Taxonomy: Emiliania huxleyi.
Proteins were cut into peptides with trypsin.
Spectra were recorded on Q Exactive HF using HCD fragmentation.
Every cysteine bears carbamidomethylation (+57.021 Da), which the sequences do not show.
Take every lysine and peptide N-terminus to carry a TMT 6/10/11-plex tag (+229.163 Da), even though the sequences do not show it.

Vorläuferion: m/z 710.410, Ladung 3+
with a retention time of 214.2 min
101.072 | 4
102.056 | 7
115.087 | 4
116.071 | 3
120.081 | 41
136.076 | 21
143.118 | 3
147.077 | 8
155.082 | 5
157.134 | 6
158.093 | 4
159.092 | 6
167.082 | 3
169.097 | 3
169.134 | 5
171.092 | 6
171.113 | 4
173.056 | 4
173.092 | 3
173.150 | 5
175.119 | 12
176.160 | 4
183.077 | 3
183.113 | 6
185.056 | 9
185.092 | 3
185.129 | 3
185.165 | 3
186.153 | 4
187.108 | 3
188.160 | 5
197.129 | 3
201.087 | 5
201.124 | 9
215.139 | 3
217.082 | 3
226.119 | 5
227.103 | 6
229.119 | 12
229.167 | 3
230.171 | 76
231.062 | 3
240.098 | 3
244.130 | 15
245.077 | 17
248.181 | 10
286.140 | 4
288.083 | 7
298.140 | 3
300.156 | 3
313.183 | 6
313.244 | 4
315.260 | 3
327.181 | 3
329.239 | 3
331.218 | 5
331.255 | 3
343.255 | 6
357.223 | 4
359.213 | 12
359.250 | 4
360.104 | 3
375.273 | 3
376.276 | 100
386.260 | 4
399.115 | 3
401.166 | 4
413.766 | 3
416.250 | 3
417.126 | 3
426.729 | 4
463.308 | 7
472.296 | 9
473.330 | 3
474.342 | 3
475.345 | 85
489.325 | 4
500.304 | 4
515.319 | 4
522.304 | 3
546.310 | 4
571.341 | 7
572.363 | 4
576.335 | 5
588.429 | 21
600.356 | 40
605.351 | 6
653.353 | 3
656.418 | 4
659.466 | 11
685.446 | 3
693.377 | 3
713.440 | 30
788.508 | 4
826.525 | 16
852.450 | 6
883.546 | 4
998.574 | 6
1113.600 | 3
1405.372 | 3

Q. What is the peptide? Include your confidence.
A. {"ELQLLGDDEVEAIVK": "99%"}

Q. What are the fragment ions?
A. 376.276 y1, 475.345 y2, 588.429 y3, 659.466 y4, 788.508 y5, 359.213 b1, 472.296 b2, 600.356 b3, 713.440 b4, 826.525 b5, 883.546 b6, 998.574 b7, 1113.600 b8, 359.250 y1-NH3, 500.304 y7-NH3++, 331.218 a1, 572.363 a3, 685.446 a4, 143.118 LG-CO internal, 157.134 AI-CO internal, 171.113 LG internal, 173.056 GD internal, 173.092 EA-CO internal, 183.077 EA-H2O internal, 185.129 AI internal, 201.087 EA internal, 201.124 EV-CO internal, 217.082 DE-CO internal, 229.119 EV internal, 231.062 DD internal, 245.077 DE internal, 286.140 LGD internal, 288.083 GDD internal, 300.156 VEA internal, 360.104 DDE internal, 401.166 LGDD internal, 417.126 GDDE internal, 101.072 imm(Q), 102.056 imm(E), 230.171 whole tag

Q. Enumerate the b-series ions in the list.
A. b1, b2, b3, b4, b5, b6, b7 and b8.

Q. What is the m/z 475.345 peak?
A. The peak at m/z 475.345 is y2: the last 2 residues (VK), charge 1+.